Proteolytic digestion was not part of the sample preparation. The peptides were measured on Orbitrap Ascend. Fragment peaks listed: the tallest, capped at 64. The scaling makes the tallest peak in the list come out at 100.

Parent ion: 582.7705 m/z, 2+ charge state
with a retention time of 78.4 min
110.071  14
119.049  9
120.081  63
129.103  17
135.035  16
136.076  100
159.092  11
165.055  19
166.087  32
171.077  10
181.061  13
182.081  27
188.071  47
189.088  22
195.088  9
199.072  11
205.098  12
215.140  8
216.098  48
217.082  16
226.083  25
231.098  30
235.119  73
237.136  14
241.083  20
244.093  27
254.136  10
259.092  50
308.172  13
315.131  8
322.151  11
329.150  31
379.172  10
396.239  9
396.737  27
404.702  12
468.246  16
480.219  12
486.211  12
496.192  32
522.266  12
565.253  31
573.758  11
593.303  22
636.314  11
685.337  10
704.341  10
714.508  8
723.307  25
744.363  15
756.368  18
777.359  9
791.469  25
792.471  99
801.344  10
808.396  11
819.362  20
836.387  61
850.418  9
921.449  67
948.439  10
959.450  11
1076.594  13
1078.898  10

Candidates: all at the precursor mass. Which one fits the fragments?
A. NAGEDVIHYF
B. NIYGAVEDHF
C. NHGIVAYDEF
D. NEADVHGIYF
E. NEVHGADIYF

(D)
Ion types: b and y; matched: 3 for A, 1 for B, 1 for C, 9 for D and 7 for E.

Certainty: 99%
Ions assigned: 110.071 is H immonium | 120.081 is F immonium | 136.076 is Y immonium | 166.087 is y1 | 216.098 is a2 | 226.083 is b2-H2O | 244.093 is b2 | 308.172 is int(HGI) | 315.131 is b3 | 329.150 is y2 | 573.758 is parent-H2O^2 | 636.314 is y5 | 723.307 is b7 | 808.396 is a8 | 819.362 is b8-NH3 | 836.387 is b8 | 850.418 is y7 | 921.449 is y8